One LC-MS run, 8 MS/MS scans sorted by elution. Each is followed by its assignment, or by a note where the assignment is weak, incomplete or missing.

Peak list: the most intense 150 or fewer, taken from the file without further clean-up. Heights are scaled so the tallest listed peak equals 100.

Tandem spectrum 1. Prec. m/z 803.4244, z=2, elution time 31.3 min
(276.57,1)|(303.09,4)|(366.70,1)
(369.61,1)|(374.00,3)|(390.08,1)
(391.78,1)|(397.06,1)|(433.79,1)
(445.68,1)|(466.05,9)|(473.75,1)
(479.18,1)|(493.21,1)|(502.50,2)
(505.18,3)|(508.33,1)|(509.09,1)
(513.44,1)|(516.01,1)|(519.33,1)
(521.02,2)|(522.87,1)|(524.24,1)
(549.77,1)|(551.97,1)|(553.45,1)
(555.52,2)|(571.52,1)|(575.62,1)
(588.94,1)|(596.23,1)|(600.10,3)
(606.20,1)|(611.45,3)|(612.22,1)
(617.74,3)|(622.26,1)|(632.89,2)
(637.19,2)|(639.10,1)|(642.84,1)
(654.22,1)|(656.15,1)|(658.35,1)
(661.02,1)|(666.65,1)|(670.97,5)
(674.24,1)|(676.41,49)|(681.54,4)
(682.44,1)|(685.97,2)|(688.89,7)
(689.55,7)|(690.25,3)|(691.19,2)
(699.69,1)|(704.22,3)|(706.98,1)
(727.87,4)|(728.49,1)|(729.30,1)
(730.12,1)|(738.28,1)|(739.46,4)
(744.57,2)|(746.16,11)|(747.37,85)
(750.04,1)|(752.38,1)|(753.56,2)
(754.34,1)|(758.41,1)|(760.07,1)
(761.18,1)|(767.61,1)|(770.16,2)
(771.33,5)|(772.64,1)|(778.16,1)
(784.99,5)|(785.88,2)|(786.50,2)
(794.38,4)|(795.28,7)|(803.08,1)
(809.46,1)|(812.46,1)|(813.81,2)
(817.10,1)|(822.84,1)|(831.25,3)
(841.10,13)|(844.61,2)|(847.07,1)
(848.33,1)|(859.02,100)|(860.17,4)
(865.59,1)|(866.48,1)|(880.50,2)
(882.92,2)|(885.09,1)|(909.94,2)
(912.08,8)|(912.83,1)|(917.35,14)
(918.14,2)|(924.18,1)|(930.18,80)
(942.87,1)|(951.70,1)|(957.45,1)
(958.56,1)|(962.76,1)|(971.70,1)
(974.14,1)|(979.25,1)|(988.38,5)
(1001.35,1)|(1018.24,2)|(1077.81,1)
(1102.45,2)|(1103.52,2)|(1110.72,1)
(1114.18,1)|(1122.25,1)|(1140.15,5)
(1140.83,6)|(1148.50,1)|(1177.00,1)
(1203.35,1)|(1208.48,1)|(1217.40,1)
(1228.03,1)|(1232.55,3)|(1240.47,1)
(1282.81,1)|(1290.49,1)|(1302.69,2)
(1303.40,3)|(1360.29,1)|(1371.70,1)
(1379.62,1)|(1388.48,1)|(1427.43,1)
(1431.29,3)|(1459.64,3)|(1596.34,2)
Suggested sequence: ILM[Oxidation]EDAGIAPLYQR
Assignment confidence: 0.99
Assigned peaks: b8 859.02, y6 747.37, b9 930.18, y5 676.41, y8 917.35, b8-H2O 841.10, b7 746.16, y3 466.05, b9-H2O 912.08, y9 988.38, b6-H2O 670.97, precursor-H2O^2+ 794.38, b8 iso1 860.17, y2 303.09, b12 1303.40, a8 831.25, y12^2+ 690.25, b3 374.00, y11 1232.55, b5-H2O 600.10, y10 1103.52

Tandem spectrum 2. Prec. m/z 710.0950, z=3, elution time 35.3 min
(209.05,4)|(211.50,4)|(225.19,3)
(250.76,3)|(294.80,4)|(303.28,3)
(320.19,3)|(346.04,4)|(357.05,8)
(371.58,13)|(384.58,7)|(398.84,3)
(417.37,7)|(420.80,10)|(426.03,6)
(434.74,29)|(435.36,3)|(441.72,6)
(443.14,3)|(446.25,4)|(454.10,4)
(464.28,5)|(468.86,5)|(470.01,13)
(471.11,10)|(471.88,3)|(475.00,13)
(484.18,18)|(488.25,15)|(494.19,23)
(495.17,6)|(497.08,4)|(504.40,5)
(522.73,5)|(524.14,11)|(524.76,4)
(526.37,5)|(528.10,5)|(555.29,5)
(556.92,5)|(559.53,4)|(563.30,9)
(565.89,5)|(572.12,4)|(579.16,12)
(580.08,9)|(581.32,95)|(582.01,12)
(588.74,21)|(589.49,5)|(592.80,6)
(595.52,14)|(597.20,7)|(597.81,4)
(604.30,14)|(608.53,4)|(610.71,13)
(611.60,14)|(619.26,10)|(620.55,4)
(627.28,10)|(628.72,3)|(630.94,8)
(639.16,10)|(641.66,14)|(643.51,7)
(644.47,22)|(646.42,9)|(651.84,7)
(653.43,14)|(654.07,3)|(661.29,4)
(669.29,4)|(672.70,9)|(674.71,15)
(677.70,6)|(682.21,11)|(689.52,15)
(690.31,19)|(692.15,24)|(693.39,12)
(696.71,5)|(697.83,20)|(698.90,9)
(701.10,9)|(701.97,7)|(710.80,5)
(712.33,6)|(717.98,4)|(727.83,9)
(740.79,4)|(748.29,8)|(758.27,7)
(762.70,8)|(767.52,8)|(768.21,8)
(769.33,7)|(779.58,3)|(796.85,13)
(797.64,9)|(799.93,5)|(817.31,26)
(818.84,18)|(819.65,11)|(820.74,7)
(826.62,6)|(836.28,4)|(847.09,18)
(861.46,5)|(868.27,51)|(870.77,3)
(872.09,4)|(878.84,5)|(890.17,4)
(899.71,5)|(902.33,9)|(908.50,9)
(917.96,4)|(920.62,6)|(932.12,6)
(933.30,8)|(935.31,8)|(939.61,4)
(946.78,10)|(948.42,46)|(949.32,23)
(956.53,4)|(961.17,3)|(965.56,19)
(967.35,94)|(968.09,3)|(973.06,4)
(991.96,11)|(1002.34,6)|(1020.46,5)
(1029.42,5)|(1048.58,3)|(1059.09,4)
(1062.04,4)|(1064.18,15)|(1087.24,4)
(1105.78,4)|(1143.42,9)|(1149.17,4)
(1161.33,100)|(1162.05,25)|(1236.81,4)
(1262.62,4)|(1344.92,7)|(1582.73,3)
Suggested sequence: ARISAVAQAVPVGSILTPHLK
Assignment confidence: 0.99
Assigned peaks: y11 1161.33, y11^2+ 581.32, b10 967.35, b9 868.27, y9-NH3 948.42, b9^2+ 434.74, y9-NH3 iso1 949.32, y4 494.19, y6-H2O 690.31, y9 965.56, b10^2+ 484.18, b13^2+ 610.71, b12^2+ 582.01, b20^2+ 991.96, y8 908.50, y12^2+ 630.94, b16^2+ 767.52, y4 iso1 495.17, b7 669.29

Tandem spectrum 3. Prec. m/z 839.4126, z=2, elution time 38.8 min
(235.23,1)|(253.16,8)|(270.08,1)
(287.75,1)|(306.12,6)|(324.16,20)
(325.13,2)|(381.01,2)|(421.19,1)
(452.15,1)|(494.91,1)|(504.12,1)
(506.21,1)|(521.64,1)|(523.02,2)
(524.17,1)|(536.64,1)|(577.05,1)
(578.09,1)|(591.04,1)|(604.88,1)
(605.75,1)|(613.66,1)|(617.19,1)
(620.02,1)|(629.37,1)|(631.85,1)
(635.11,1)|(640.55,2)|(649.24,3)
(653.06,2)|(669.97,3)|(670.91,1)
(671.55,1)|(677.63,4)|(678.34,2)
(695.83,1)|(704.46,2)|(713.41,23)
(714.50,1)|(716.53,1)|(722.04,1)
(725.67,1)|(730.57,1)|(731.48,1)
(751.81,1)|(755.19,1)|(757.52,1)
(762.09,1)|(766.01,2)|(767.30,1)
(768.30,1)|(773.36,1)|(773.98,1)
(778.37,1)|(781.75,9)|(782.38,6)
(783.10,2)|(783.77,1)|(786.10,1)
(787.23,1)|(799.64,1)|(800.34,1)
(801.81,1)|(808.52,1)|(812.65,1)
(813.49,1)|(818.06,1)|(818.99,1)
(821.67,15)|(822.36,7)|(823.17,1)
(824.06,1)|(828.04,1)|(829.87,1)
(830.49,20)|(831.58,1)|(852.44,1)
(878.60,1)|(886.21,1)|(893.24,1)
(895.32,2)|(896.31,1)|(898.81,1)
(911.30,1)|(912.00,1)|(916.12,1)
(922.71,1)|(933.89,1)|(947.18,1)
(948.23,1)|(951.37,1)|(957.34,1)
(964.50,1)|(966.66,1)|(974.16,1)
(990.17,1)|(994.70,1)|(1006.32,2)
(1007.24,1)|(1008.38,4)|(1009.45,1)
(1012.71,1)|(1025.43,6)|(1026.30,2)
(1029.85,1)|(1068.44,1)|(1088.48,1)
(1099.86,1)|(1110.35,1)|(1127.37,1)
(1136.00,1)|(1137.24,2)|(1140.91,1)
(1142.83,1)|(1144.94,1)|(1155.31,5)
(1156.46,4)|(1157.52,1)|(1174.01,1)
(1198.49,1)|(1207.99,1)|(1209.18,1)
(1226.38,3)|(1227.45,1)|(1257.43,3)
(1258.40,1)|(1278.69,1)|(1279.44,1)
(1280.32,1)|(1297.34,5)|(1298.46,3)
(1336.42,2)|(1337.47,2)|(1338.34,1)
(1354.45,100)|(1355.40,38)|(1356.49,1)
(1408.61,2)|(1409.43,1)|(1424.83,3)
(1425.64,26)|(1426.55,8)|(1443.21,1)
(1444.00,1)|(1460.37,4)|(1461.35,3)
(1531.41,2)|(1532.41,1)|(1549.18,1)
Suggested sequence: DHAPTMNQLFAAYAK
Assignment confidence: 0.99
Assigned peaks: y12 1354.45, y12 iso1 1355.40, y13 1425.64, y13^2+ 713.41, precursor-H2O^2+ 830.49, b3 324.16, y14^2+ 781.75, y13 iso1 1426.55, y9 1025.43, b3-H2O 306.12, b10 1155.31, b12 1297.34, y12^2+ 677.63, b13 1460.37, y11 1257.43, b12 iso1 1298.46, b11 1226.38, b12^2+ 649.24, y6 669.97, b13 iso1 1461.35, y5 523.02, y9 iso1 1026.30, y7 783.10, y13-H2O^2+ 704.46, y11 iso1 1258.40, y5 iso1 524.17, b11 iso1 1227.45, y6 iso1 670.91

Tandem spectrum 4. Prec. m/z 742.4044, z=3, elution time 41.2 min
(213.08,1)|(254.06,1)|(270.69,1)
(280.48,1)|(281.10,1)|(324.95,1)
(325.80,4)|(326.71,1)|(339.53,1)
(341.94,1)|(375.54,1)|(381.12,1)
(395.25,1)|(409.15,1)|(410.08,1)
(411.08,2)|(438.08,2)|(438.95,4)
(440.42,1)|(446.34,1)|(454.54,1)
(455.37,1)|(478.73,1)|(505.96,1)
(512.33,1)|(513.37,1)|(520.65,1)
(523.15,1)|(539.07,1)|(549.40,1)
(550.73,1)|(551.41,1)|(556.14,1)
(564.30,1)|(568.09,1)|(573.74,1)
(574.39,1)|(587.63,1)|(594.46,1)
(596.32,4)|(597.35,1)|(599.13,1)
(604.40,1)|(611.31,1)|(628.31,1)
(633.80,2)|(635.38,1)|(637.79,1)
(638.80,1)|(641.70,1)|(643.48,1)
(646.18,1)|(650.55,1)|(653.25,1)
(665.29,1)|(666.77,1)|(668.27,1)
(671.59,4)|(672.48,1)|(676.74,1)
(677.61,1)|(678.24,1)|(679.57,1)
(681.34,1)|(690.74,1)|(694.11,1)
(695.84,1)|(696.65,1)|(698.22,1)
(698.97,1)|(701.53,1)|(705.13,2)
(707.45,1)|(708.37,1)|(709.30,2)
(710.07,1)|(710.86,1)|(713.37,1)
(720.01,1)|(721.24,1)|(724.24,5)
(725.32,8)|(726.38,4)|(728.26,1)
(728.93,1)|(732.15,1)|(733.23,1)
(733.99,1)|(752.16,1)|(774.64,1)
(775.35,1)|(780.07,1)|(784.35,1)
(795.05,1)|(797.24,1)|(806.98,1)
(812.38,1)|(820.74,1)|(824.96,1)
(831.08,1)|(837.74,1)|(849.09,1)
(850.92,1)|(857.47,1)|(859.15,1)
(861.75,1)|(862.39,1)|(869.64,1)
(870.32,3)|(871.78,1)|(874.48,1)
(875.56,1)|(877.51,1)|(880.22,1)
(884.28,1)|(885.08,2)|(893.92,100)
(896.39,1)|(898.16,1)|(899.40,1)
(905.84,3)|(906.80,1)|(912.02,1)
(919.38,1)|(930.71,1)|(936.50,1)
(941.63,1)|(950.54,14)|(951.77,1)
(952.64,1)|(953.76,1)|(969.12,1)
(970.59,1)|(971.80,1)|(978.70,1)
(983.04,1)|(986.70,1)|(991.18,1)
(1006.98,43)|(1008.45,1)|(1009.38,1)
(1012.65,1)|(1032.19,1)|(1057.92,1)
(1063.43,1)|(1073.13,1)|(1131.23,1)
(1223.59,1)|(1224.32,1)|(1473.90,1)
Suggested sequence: VLLLPTDPNDDKNIIM[Oxidation]EIR
Assignment confidence: 0.60
Assigned peaks: y15^2+ 893.92, y17^2+ 1006.98, y16^2+ 950.54, y15^3+ 596.32, y15-H2O^2+ 885.08

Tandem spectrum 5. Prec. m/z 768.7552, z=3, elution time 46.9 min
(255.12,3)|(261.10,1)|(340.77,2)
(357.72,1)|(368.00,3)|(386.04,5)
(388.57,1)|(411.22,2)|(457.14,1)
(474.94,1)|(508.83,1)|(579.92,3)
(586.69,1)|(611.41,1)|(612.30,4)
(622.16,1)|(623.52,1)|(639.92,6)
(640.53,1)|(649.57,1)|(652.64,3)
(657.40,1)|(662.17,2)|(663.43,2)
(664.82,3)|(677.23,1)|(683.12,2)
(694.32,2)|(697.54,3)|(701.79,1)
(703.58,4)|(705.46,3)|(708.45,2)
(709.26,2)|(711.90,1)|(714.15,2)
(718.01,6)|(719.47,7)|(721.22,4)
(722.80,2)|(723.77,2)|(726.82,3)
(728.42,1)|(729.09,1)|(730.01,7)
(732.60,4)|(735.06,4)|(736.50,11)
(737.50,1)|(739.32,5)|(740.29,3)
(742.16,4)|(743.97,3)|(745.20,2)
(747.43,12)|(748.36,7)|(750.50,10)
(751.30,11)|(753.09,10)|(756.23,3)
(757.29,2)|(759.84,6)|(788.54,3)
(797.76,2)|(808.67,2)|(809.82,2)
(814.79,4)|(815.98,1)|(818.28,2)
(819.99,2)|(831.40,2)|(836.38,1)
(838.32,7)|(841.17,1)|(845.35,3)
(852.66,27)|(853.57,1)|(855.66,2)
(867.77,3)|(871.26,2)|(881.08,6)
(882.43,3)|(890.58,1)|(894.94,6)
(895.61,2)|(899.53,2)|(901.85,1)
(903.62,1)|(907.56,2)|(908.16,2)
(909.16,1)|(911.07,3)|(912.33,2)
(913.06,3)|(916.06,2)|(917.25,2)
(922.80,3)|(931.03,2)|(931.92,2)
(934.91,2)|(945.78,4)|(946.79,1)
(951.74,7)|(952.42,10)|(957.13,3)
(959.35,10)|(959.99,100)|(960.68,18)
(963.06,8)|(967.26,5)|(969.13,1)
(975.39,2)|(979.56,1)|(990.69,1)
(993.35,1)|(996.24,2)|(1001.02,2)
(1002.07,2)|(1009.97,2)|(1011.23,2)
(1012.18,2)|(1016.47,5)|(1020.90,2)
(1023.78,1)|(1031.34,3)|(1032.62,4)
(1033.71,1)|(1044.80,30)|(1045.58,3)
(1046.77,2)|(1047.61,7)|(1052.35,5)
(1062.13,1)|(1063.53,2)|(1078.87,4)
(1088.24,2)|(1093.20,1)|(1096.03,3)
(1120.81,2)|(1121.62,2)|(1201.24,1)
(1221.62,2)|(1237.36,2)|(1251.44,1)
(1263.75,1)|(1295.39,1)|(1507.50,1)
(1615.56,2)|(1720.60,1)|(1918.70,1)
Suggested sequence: NTGLPWELGLAEAHQTLVLNK
Assignment confidence: 0.99
Assigned peaks: y17^2+ 959.99, y19^2+ 1044.80, b14-H2O^2+ 736.50, y8 952.42, y18^2+ 1016.47, y11^2+ 612.30, y13^2+ 697.54, b3-H2O 255.12, b10-H2O 1063.53

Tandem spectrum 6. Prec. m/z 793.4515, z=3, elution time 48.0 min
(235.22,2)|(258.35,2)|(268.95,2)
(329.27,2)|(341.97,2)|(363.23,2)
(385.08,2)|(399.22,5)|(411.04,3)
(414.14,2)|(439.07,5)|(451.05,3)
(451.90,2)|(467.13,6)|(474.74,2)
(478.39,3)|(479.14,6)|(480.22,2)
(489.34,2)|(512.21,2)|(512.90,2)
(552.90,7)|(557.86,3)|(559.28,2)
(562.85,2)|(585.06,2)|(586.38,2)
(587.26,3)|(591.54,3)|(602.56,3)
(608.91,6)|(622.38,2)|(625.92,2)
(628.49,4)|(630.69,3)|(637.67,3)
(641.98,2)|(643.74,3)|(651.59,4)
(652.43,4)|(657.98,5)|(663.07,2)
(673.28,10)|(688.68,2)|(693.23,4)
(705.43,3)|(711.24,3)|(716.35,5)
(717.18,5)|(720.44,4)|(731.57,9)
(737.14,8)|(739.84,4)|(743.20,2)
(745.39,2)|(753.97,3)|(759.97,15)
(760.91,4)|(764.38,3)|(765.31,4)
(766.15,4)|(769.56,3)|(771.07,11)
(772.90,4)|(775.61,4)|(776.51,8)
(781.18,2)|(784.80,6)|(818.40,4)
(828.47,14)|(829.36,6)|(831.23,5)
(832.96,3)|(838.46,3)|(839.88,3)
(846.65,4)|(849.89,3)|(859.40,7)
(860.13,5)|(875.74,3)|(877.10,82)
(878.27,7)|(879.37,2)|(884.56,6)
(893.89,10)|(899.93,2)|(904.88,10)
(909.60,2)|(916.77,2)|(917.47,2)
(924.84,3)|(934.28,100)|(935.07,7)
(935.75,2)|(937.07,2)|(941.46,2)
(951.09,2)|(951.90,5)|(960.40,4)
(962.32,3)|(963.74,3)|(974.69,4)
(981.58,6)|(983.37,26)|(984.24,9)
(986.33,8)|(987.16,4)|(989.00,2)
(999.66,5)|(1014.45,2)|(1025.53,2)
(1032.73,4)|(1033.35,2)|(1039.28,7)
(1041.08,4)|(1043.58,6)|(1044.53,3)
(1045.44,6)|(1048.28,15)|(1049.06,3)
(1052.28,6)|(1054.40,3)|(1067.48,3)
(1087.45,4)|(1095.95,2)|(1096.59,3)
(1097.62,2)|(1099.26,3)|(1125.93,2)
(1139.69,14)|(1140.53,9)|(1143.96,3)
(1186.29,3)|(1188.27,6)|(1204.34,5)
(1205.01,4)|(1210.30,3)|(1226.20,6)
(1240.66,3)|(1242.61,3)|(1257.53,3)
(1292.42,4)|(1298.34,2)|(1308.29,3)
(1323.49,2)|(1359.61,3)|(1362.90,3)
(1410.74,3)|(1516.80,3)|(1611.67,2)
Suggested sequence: LGLEVNPDIPLITSVGRLTDQK
Assignment confidence: 0.99
Assigned peaks: y17^2+ 934.28, y16^2+ 877.10, y18^2+ 983.37, y19^2+ 1048.28, y15^2+ 828.47, y14^2+ 771.07, b14^2+ or y20-NH3^3+ 731.57, b8 838.46

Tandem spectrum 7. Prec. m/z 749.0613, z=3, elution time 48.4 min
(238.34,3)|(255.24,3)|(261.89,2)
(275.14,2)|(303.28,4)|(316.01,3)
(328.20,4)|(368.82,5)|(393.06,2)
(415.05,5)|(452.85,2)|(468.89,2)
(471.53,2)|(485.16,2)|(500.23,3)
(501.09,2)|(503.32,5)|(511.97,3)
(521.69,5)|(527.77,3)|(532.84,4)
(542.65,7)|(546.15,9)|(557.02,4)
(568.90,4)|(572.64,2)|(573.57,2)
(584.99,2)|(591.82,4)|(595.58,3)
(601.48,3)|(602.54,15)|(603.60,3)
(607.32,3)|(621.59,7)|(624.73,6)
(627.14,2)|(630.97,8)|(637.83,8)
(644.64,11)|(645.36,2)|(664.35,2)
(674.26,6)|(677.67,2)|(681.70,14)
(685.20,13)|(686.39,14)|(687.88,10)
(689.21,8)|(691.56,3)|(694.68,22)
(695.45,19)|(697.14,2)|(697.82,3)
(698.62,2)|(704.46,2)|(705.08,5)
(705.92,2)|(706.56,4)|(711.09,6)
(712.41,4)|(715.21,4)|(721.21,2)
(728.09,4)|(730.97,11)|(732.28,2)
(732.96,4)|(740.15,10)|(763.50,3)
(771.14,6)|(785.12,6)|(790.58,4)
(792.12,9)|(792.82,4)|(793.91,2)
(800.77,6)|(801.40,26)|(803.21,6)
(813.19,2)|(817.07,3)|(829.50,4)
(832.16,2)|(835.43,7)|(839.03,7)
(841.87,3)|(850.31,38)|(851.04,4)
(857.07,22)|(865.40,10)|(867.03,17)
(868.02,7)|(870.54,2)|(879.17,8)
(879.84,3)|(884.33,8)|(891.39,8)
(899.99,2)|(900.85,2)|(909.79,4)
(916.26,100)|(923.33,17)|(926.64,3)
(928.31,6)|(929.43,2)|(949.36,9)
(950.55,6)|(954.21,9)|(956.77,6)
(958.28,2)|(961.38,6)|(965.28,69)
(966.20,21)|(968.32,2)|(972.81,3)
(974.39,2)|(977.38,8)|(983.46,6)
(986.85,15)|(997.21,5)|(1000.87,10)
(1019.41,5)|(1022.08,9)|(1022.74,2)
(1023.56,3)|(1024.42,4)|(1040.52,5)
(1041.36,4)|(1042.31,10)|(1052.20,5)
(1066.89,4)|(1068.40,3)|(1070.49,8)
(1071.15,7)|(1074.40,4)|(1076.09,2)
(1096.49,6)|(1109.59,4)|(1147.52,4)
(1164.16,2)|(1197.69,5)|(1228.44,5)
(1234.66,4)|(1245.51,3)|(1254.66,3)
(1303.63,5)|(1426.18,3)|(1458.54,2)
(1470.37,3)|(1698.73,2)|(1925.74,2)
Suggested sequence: SDIVMVVLNAEEGIQEQDKK
Assignment confidence: 0.90
Assigned peaks: y16^2+ 916.26, y17^2+ 965.28, y15^2+ 850.31, y14^2+ 801.40, b8 857.07, y12^2+ 694.68, y10^2+ 602.54, y18^3+ 681.70, b10 1042.31, b5 546.15, y18^2+ 1022.08, b9-NH3 954.21, y14-H2O^2+ or y14-NH3^2+ 792.12, y11^2+ 637.83, y19-H2O^2+ 1070.49, b18-H2O^2+ or b18-NH3^2+ 977.38, b4 415.05, y9 1074.40, b3 316.01, y2 275.14

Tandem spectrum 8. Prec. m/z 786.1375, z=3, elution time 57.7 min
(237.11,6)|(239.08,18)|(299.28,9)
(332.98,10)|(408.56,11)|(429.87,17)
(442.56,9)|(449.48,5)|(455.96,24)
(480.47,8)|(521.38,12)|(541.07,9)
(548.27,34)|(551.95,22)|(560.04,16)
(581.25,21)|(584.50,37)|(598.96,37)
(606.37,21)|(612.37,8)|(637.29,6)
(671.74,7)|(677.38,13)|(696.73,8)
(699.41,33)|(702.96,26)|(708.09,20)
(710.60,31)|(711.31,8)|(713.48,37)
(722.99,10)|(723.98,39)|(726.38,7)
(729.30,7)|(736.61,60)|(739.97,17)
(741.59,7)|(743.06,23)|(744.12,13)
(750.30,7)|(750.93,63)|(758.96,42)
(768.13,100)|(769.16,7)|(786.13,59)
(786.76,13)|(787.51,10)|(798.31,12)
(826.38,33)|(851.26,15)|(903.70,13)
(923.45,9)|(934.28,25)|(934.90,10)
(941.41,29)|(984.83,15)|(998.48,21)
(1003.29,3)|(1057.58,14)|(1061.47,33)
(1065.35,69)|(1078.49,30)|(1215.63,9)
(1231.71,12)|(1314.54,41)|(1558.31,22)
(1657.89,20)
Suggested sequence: IIPAILEALPEVVSIVQNVNPK
Assignment confidence: 0.90
Assigned peaks: y14^2+ 768.13, y20^2+ 1065.35, y11^2+ 598.96, y6 699.41, y13-H2O^2+ 702.96, y9 998.48, b11^2+ 581.25, b16 1657.89, y7 798.31, b7 750.30

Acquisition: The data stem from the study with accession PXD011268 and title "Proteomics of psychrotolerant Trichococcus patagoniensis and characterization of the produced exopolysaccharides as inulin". The origin of the sample is Trichococcus patagoniensis. The sample: strain: DSM 18806T; material: cells; treatment: growth at 0 °C; extract: French press lysate, in-gel tryptic digest; fraction: gel slice b. Cleavage enzyme: trypsin. Acquisition: CID on LTQ Orbitrap. Fragment m/z values are accurate only to about 0.5.